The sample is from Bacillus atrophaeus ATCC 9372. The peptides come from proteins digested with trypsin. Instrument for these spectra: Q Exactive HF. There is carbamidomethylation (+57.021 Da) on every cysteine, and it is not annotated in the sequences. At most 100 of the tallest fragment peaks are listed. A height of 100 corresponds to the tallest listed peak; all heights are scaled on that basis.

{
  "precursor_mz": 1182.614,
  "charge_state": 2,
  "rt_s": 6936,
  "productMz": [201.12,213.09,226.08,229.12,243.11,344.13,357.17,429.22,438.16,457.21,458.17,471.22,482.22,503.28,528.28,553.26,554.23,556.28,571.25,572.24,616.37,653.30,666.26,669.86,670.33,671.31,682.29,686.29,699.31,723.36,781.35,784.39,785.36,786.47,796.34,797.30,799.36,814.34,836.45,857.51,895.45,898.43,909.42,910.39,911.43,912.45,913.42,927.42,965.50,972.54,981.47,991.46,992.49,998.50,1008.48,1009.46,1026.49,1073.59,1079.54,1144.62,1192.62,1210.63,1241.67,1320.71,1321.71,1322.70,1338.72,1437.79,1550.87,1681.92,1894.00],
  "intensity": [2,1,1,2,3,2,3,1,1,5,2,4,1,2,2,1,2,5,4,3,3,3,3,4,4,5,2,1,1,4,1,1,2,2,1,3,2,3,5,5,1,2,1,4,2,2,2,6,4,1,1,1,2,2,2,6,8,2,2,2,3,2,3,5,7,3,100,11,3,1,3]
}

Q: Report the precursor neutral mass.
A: With 1.00728 as the proton mass, (m/z − 1.00728) × 2 = 2363.213 Da.

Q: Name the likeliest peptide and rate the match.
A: DLQNPDMLVPPATDAGIIENLK
ID confidence: near certain
Competing matches: none found

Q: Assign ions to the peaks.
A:
201.12 → a2
213.09 → int(PD)
229.12 → b2
243.11 → int(QN)
344.13 → int(PDM)
357.17 → b3
457.21 → int(PDML)
458.17 → int(NPDM)
471.22 → b4
482.22 → int(PPATD)
503.28 → y4
553.26 → int(PPATDA)
556.28 → int(PDMLV)
616.37 → y5
666.26 → b6-NH3
669.86 → y13^2
786.47 → y7
814.34 → b7
857.51 → y8
909.42 → b8-H2O
910.39 → b8-NH3
927.42 → b8
972.54 → y9
998.50 → a9
1008.48 → b9-H2O
1009.46 → b9-NH3
1026.49 → b9
1073.59 → y10
1144.62 → y11
1241.67 → y12
1320.71 → y13-H2O
1321.71 → y13-NH3
1338.72 → y13
1437.79 → y14
1550.87 → y15
1681.92 → y16
1894.00 → y18

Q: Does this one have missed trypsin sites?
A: Missed cleavages: none.